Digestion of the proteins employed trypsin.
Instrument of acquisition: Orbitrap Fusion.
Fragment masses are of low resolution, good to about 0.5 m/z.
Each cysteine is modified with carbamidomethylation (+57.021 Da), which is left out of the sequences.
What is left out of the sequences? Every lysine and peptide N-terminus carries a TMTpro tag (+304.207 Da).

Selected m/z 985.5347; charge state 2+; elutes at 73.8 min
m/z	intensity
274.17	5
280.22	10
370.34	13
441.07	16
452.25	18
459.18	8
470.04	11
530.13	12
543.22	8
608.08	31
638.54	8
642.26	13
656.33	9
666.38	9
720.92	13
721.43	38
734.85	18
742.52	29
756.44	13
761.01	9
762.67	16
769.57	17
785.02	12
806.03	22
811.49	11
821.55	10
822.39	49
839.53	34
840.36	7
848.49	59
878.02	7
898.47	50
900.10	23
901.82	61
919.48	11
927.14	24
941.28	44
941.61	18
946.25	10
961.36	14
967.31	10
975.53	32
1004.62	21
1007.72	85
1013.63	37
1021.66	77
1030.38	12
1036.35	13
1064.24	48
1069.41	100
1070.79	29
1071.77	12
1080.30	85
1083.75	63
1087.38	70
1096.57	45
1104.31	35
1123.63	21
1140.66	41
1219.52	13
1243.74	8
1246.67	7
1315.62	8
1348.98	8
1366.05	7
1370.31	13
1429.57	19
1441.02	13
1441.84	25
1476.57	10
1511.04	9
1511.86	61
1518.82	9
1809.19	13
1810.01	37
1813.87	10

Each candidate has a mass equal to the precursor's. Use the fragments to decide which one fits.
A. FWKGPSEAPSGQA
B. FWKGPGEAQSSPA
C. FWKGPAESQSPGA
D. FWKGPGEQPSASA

The peptide is FWKGPSEAPSGQA (A).

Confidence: very strong, 99%
Ions assigned:
* 1511.86 = b8
* 848.49 = b10++
* 941.28 = b12++
* 1070.79 = b3
* 452.25 = b1
* 756.44 = b8++
* 720.92 = b7++
* 642.26 = y7-NH3
* 1441.02 = b7
* 1071.77 = b3 iso1
* 530.13 = y6
* 1518.82 = y12
* 638.54 = b2
* 459.18 = y5
* 1315.62 = y11-NH3